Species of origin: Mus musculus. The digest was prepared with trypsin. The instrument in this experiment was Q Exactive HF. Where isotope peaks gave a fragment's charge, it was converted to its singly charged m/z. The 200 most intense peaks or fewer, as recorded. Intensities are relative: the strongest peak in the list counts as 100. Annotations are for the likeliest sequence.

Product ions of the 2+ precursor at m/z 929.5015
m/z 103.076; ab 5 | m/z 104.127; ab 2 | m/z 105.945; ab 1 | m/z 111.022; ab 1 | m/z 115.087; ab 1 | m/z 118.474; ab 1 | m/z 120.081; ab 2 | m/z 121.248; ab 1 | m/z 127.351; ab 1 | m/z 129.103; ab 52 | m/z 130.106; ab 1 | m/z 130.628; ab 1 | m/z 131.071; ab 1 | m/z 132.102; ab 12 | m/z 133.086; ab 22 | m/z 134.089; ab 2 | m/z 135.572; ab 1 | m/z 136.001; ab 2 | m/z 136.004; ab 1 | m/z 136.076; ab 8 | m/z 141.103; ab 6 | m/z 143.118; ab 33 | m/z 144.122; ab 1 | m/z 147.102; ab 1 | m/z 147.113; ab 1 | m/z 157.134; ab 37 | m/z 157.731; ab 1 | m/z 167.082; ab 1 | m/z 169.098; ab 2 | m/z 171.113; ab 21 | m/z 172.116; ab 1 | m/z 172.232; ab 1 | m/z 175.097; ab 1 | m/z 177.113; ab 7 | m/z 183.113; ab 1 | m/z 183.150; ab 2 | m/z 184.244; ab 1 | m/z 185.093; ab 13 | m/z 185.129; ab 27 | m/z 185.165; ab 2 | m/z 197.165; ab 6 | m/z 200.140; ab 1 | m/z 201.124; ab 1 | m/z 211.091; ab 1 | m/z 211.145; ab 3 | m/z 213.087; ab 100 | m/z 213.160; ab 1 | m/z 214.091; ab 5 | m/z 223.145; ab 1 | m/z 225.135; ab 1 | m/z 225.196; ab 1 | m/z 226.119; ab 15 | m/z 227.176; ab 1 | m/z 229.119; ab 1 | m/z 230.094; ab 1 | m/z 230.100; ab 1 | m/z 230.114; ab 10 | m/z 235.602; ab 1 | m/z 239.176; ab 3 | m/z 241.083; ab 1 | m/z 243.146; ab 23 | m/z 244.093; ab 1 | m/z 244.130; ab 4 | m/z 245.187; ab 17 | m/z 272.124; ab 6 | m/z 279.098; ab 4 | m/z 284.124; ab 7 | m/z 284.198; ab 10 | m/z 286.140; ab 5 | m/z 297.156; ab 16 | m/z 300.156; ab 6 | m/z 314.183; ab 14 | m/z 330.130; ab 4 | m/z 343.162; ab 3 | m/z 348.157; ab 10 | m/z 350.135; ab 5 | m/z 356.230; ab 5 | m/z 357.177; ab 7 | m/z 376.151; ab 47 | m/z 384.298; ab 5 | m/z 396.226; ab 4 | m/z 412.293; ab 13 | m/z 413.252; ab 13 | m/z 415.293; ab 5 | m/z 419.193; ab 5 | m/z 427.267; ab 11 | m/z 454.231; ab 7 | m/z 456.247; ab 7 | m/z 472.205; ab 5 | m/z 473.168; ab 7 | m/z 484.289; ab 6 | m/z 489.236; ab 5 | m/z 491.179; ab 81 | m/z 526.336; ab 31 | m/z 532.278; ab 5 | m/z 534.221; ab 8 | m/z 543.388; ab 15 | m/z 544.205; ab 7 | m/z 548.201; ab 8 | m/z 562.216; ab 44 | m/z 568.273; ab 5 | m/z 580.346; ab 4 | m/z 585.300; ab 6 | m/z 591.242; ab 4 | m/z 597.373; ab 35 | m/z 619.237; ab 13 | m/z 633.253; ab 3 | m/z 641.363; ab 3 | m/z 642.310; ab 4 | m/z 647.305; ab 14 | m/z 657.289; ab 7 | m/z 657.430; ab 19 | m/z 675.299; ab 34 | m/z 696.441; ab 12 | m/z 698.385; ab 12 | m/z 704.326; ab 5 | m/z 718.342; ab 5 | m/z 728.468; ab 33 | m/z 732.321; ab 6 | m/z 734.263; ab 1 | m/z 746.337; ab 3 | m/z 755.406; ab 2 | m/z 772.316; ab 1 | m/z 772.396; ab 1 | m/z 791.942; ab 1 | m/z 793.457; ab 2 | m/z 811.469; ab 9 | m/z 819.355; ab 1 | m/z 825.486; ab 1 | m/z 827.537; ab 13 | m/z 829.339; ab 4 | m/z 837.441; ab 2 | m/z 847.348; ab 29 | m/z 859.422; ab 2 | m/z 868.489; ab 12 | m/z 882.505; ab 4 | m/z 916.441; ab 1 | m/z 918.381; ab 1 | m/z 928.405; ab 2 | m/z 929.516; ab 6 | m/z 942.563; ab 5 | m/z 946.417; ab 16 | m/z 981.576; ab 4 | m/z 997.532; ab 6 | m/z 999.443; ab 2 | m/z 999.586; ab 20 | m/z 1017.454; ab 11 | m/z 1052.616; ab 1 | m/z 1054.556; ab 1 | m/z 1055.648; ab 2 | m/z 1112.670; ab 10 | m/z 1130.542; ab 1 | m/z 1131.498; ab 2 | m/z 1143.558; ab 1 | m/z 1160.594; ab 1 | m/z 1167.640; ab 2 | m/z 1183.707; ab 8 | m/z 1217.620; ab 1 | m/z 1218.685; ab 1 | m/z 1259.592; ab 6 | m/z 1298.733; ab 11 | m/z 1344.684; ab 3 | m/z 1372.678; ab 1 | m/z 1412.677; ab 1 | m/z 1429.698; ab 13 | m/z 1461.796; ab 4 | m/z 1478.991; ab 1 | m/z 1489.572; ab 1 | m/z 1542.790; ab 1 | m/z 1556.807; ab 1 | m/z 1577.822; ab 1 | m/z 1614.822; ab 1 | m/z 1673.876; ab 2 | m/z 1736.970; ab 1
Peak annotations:
  132.102 y1 +I
  245.187 y2 +I
  415.293 y4 +IG
  543.388 y5 +K
  657.430 y6 +N
  728.468 y7 +A
  827.537 y8 +V
  999.586 y9 +D[+57.0215]
  1112.670 y10 +L
  1183.707 y11 +A
  1298.733 y12 +D
  1461.796 y13 +Y
  1673.876 y15 +PD
  837.441 y15 2+
  185.129 b2 +LA
  675.299 b6
  746.337 b7 +A
  859.422 b8 +L
  1130.542 b10 +D[+57.0215]V
  1556.807 b14
  227.176 y2-H2O
  284.198 y3-H2O
  981.576 y9-H2O
  641.363 y12-NH3 2+
  657.289 b6-H2O
  157.134 a2
  647.305 a6
  718.342 a7
  284.124 internal-APD
  300.156 internal-DAL
  314.183 internal-ANK
  343.162 internal-D[+57.0215]VA
  350.135 internal-YDA
  356.230 internal-NKI
  357.177 internal-ALD[+57.0215]
  376.151 internal-PDY
  412.293 internal-KIGI
  413.252 internal-VANK
  427.267 internal-ANKI
  456.247 internal-ALD[+57.0215]V
  472.205 internal-DALD[+57.0215]
  491.179 internal-PDYD
  562.216 internal-PDYDA
  136.076 imm(Y)
Interpretation: LAPDYDALD[+57.0215]VANKIGII
ID confidence: leaning
Precursor neutral mass: 1856.988 Da